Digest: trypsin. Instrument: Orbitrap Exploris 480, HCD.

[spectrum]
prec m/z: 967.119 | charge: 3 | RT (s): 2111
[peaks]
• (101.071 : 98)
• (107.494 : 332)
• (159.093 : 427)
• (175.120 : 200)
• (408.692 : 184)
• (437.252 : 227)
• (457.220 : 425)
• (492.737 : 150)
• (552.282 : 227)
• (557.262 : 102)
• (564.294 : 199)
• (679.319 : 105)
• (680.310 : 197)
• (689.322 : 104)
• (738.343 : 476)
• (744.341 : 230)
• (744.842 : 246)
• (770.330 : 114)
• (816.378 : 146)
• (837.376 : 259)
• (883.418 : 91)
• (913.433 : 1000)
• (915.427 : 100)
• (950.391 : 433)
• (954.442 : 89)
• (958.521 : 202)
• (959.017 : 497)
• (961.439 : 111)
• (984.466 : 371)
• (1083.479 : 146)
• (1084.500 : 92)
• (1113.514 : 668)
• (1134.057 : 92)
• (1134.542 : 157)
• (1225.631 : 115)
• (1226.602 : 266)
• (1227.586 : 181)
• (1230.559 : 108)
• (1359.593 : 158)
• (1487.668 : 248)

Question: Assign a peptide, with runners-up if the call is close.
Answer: {"TGTNQMHLAEFEQWIEAPHDNFQR": "99%"}

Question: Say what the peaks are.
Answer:
ion	m/z
y7	913.43
y9	1113.51
imm. W	159.09
y7(2+)	457.22
y8	984.47
y10	1226.60
b14(2+)	837.38
b13	1487.67
b13(2+) 13C	744.84
b13(2+)	744.34
y1	175.12
y4	564.29
b12(2+)	680.31
y6(2+)	408.69
b12	1359.59
y8(2+)	492.74
y6	816.38
b10	1083.48
b7	770.33
parent-NH3(3+)	961.44
b11	1230.56
y5	679.32
y9(2+)	557.26
imm. Q	101.07
y18(2+)	1134.06
b8	883.42
b9	954.44

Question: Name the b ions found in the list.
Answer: b7, b8, b9, b10, b11, b12, b13 and b14.

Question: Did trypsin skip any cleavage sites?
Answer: Zero.

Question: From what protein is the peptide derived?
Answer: ABC-type transport auxiliary lipoprotein component domain-containing protein (C3Y92_05465, A0A4P6HZA6, Solidesulfovibrio carbinolicus), residues 76 to 99.

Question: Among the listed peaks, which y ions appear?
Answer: y1, y4, y5, y6, y7, y8, y9, y10 and y18.